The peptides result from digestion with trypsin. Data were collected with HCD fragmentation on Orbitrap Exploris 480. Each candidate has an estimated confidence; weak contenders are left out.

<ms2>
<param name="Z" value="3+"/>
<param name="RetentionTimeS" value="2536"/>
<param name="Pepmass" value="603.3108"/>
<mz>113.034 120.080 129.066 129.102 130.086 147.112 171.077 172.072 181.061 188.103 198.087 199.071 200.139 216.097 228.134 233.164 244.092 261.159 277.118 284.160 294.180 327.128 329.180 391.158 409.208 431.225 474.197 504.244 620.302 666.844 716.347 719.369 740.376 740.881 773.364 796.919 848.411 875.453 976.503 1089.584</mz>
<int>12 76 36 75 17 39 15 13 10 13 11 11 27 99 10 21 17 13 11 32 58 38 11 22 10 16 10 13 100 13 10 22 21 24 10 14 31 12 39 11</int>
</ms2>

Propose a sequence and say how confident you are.
TNLFENIKEVPNDFK
Match confidence: 0.99

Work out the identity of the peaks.
620.302 y5, 216.097 b2, 120.080 imm(F), 129.102 y1-H2O, 294.180 y2, 976.503 y8, 147.112 y1, 327.128 internal-PND, 848.411 y7, 200.139 internal-NL-CO, 740.881 y12^2+ iso1, 719.369 y6, 391.158 internal-FEN, 740.376 y12^2+, 233.164 internal-LF-CO, 130.086 y1-NH3, 244.092 internal-EN, 796.919 y13^2+, 504.244 internal-NLFE, 261.159 internal-LF, 188.103 a2, 666.844 y11^2+, 198.087 b2-H2O, 1089.584 y9, 199.071 b2-NH3, 329.180 b3, 277.118 internal-FE, 474.197 internal-PNDF, 409.208 y3, 228.134 internal-NL